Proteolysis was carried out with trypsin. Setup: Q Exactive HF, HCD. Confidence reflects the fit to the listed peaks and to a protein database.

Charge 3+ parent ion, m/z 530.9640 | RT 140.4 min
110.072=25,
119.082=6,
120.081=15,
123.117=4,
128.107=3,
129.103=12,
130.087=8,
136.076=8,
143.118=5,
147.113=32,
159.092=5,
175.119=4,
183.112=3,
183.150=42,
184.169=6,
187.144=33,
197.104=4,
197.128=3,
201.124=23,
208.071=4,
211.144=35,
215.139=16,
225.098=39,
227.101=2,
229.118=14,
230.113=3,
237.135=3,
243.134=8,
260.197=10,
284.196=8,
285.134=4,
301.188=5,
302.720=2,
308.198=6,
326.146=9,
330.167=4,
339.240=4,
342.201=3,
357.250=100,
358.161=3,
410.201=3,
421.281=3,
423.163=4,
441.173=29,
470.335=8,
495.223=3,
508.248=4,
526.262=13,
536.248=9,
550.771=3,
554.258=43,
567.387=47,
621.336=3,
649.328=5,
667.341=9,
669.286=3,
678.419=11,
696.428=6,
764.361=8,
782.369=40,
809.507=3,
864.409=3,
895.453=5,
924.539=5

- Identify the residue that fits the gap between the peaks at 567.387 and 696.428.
  The observed gap, 129.041, agrees with the residue mass of glutamate (E), 129.043.

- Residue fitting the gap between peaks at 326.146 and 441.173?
  The peaks are 115.027 apart, matching aspartate (D) with residue mass 115.027.

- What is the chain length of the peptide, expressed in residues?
  Residues: 14.

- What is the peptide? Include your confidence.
  SHTDLLDLEPLPIK 99%

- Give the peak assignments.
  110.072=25 [imm. H],
119.082=6 [none],
120.081=15 [none],
123.117=4 [none],
128.107=3 [none],
129.103=12 [y1-H2O],
130.087=8 [y1-NH3],
136.076=8 [none],
143.118=5 [none],
147.113=32 [y1],
159.092=5 [none],
175.119=4 [none],
183.112=3 [none],
183.150=42 [int(PL-CO)],
184.169=6 [none],
187.144=33 [none],
197.104=4 [a2],
197.128=3 [none],
201.124=23 [int(DL-CO)],
208.071=4 [none],
211.144=35 [int(PL)],
215.139=16 [int(LE-CO)],
225.098=39 [b2],
227.101=2 [int(EP)],
229.118=14 [int(DL)],
230.113=3 [none],
237.135=3 [none],
243.134=8 [int(LE)],
260.197=10 [y2],
284.196=8 [y5²⁺],
285.134=4 [none],
301.188=5 [none],
302.720=2 [none],
308.198=6 [int(PLP)],
326.146=9 [b3],
330.167=4 [int(TDL)],
339.240=4 [y3-H2O],
342.201=3 [int(DLL)],
357.250=100 [y3],
358.161=3 [int(DLE)],
410.201=3 [none],
421.281=3 [int(PLPI)],
423.163=4 [b4-H2O],
441.173=29 [b4],
470.335=8 [y4],
495.223=3 [none],
508.248=4 [none],
526.262=13 [a5],
536.248=9 [b5-H2O],
550.771=3 [none],
554.258=43 [b5],
567.387=47 [y5],
621.336=3 [none],
649.328=5 [b6-H2O],
667.341=9 [b6],
669.286=3 [none],
678.419=11 [y6-H2O],
696.428=6 [y6],
764.361=8 [b7-H2O],
782.369=40 [b7],
809.507=3 [y7],
864.409=3 [none],
895.453=5 [b8],
924.539=5 [y8]

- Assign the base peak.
  Ion y3 is the peak at m/z 357.250: the last 3 residues (PIK), charge 1+.

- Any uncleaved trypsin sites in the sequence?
  No.

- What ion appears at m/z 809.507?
  For m/z 809.507, the assignment is y7: the last 7 residues (LEPLPIK), charge 1+.

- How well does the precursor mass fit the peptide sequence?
  Theoretical m/z = 530.9628, thus error = +2.3 ppm.